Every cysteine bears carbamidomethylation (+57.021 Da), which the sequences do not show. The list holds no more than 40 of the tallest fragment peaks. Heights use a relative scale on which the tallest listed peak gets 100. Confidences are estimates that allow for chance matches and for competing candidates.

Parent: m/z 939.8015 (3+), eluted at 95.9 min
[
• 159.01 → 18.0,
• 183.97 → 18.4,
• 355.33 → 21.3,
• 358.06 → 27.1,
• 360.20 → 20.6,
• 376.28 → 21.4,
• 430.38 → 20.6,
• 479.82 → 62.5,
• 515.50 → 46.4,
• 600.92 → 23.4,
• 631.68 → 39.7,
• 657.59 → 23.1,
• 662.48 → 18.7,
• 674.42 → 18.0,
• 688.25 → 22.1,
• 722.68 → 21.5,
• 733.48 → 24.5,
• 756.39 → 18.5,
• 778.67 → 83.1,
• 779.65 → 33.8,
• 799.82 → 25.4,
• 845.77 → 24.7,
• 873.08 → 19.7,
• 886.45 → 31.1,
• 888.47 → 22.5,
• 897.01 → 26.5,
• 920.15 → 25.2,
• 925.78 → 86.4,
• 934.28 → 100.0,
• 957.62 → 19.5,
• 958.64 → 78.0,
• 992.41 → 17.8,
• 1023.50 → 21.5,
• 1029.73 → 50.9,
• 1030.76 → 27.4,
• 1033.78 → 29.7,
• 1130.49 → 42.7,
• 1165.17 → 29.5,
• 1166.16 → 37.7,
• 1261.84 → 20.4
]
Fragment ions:
934.28 precursor-H2O+++
958.64 y8
479.82 y8++
1029.73 y9
515.50 y9++
1130.49 y20++
631.68 y5
1033.78 b10
1030.76 y9 isotope
845.77 b16++
688.25 b13++
1023.50 y18++
722.68 y13++
360.20 b4
1261.84 b12
873.08 y24+++
957.62 y17-H2O++
674.42 b7
Best candidate: (carb)-SAASKADVIFLDLEDAVAPDDKEQAR (prob. 0.45); or something unlisted (prob. 0.55)
Observed mass: 2816.383 Da

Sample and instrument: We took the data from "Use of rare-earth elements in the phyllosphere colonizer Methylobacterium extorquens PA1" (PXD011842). The sample was taken from Methylorubrum extorquens PA1. Recorded for this sample: strain: PA1; material: bacterial cells. The digesting enzyme was trypsin. Spectra were recorded on Orbitrap Fusion using HCD fragmentation. Fragments were measured at unit resolution, so match them within 0.5 m/z.